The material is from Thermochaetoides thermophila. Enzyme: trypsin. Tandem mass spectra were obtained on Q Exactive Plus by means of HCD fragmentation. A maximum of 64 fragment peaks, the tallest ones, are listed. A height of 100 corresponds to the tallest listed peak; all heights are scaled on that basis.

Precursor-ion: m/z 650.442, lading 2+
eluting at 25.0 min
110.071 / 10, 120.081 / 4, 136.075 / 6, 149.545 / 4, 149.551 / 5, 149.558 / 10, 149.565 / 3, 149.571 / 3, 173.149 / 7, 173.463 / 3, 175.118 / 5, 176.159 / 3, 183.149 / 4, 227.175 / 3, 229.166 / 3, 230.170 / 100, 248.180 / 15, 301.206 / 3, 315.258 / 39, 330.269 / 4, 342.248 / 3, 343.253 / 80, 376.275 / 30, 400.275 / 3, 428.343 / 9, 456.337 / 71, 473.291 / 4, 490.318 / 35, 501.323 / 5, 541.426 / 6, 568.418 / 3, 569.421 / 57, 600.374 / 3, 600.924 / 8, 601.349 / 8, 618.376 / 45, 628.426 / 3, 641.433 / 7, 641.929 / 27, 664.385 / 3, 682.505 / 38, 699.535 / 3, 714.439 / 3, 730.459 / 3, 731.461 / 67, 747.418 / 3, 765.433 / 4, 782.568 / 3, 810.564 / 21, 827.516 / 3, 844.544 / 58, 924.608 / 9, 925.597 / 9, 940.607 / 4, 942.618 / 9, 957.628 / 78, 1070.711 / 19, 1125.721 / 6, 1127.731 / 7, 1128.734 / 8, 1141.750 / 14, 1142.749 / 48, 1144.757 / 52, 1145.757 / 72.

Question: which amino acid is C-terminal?
Lysine (K)

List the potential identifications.
[TMT6plex]-IIILQNK[TMT6plex]
Certainty: 0.99

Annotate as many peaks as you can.
376.275 y1, 490.318 y2, 618.376 y3, 731.461 y4, 844.544 y5, 957.628 y6, 343.253 b1, 456.337 b2, 569.421 b3, 682.505 b4, 810.564 b5, 924.608 b6, 473.291 y2-NH3, 601.349 y3-NH3, 714.439 y4-NH3, 827.516 y5-NH3, 940.607 y6-NH3, 315.258 a1, 428.343 a2, 541.426 a3, 782.568 a5, 641.433 prec-H2O++, 641.929 prec-NH3++, 227.175 II internal, 230.170 intact tag

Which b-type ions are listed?
b1, b2, b3, b4, b5 and b6.

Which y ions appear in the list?
y1, y2, y3, y4, y5 and y6.

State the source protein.
Eukaryotic translation initiation factor 2 subunit gamma (CTHT_0054370, G0SBQ1, Chaetomium thermophilum), residues 230 to 236.

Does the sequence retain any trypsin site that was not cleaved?
No site was missed.